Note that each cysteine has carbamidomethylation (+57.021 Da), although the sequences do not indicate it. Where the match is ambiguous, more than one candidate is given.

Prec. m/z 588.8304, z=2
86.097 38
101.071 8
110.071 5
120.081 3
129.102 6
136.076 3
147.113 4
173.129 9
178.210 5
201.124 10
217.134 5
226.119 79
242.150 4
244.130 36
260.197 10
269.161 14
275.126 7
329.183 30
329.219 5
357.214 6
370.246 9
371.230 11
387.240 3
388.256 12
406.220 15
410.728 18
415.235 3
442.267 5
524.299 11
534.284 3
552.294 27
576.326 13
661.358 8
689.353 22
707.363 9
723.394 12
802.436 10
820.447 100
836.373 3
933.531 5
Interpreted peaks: no ion series assigned
Peptide: no peptide assigned
Neutral mass: 1175.646 Da

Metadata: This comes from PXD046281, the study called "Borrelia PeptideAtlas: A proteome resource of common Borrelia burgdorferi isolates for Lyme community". The sample under study is from Borreliella burgdorferi. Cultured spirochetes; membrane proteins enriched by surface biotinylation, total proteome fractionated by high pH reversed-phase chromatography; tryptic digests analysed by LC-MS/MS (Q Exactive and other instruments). Sample conditions: run type: fraction series; strain: B31-5A4; extract: total proteome, high pH reversed-phase fractionation; fraction: fraction 11.